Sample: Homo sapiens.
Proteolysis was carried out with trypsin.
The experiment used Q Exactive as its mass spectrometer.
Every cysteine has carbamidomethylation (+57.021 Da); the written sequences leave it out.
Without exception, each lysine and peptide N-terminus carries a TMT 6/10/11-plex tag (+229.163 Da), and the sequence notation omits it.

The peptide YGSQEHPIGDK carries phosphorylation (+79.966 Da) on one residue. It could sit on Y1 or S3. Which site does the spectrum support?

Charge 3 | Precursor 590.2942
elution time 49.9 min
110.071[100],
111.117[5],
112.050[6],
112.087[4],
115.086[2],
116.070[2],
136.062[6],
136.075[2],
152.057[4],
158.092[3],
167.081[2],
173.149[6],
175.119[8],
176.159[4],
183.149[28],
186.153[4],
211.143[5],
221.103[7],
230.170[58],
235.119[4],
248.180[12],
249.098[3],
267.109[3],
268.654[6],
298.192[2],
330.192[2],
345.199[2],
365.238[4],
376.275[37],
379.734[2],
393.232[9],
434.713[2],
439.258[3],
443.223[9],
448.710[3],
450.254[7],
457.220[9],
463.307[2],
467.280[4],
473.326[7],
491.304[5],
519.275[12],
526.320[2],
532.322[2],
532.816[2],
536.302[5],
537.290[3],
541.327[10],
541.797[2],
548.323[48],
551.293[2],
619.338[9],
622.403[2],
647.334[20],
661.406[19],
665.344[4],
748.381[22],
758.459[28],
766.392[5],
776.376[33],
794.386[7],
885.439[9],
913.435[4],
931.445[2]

b1 at 393.232 and b2 at 450.254 can be explained by S3 but not by Y1. Modification site S3, peptide YGS(ph)QEHPIGDK.

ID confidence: 99%
Peaks accounted for:
ion	m/z
y1	376.28
y2	491.30
y3	548.32
y4	661.41
y5	758.46
y5^2+	379.73
b1	393.23
b2	450.25
y6-H2O^2+	439.26
b3-H3PO4	519.28
b4-H3PO4	647.33
b5-H3PO4	776.38
b6-H3PO4	913.44
b6-H3PO4^2+	457.22
a1	365.24
int(PI-CO)	183.15
int(PI)	211.14
int(HP)	235.12
int(EH-H2O)	249.10
int(EH)	267.11
Imm-H	110.07
Imm-Y	136.08
whole tag	230.17